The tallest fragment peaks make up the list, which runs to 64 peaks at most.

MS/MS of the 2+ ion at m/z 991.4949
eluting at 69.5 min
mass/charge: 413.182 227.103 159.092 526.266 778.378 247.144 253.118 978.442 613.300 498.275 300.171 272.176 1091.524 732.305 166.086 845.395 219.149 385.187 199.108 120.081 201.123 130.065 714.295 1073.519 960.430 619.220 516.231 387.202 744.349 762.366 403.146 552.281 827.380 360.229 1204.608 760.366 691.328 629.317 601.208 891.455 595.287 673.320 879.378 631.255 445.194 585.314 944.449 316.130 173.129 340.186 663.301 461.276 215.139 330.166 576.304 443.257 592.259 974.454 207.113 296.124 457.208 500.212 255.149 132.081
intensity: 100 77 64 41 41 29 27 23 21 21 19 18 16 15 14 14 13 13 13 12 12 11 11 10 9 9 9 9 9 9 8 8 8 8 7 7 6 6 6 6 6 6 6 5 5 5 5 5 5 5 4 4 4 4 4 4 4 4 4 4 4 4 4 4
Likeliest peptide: VFITDDATDLIPEWLSF (very strong, 99%)
PTMs: none
Chemical formula: C94H136N18O29
Theoretical neutral mass: 1980.9721 Da
Matched intensity: 80%
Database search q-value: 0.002
Precursor neutral mass: 1980.975 Da
Termini: one end was not made by the enzyme
Order taken from the database: V1-F2, T8-D9, P12-E13, W14-L15
Assignments:
imm F 120.081
imm W 159.092
y1 166.086
int. LS-CO 173.129
int. PE-CO 199.108
int. LS 201.123
int. IT 215.139
a2 219.149
int. PE 227.103
b2 247.144
y2 253.118
int. WL-CO 272.176
int. WL 300.171
int. EW 316.130
int. ITD 330.166
int. IPE 340.186
b3 360.229
int. WLS 387.202
int. TDDA 403.146
int. PEW 413.182
int. ITDD 445.194
b4 461.276
int. IPEW 526.266
y4 552.281
b5 576.304
int. PEWLS 613.300
b6-H2O 673.320
b6 691.328
b7-H2O 744.349
y6-H2O 760.366
b7 762.366
y6 778.378
b8-H2O 845.395
y7 891.455
b9-H2O 960.430
b9 978.442
b10-H2O 1073.519
b10 1091.524
b11 1204.608

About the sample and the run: enzyme=trypsin. The peptide ions were fragmented by HCD; the mass spectrometer was Q Exactive.